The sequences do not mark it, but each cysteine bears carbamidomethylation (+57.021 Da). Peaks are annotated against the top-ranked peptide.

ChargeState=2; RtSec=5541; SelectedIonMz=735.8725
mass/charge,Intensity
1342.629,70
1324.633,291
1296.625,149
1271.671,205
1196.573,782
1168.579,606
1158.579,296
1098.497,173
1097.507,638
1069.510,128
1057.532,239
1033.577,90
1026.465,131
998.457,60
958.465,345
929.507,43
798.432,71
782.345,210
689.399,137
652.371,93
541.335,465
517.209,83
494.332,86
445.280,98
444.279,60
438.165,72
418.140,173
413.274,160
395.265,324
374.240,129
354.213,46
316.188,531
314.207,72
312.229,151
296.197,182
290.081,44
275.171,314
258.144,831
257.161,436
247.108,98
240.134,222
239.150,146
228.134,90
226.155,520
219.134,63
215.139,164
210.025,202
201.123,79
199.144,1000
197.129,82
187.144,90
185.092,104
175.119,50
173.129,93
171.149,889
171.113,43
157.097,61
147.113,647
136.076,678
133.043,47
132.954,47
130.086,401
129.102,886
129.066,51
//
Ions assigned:
| m/z | ion |
|---|---|
| 147.113 | y1 +K |
| 275.171 | y2 +Q |
| 374.240 | y3 +V |
| 445.280 | y4 +A |
| 689.399 | y6 +PF |
| 1033.577 | y9 +STR |
| 438.165 | b3 +[Gln->pyro-Glu]-QYY |
| 782.345 | b6 +STR |
| 1026.465 | b8 +PF |
| 1097.507 | b9 +A |
| 1196.573 | b10 +V |
| 1324.633 | b11 +Q |
| 129.102 | y1-H2O |
| 130.086 | y1-NH3 |
| 257.161 | y2-H2O |
| 258.144 | y2-NH3 |
| 247.108 | a2 |
| 1069.510 | a9 |
| 1168.579 | a10 |
| 136.076 | immonium Y |
Proposed peptide: [Gln->pyro-Glu]-QYYSTRPFAVQK (very strong, 99%)
PTMs: cyclisation to pyroglutamate on the N-terminus
Monoisotopic mass: 1469.7303 Da
Mass error: +0.1 ppm
Bonds covered: 6 of 11
Taxon: Leishmania tarentolae
Stretches of unproven order: Q1-Y3, S4-R6, P7-F8
Further peaks fit a co-eluting peptide: VVLTVCEQPKPSI (2+), giving b2 199.144, y2 219.134, b3 312.229, y3 316.188, b4 413.274, y4 444.279, y5 541.335, y7 798.432, y8 958.465, y9 1057.532, y10 1158.579, y11 1271.671

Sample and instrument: Organisms in this study: Leishmania tarentolae and Trypanosoma cruzi cruzi. The digest was prepared with trypsin. Instrument used: Q Exactive. Fragmentation used: HCD.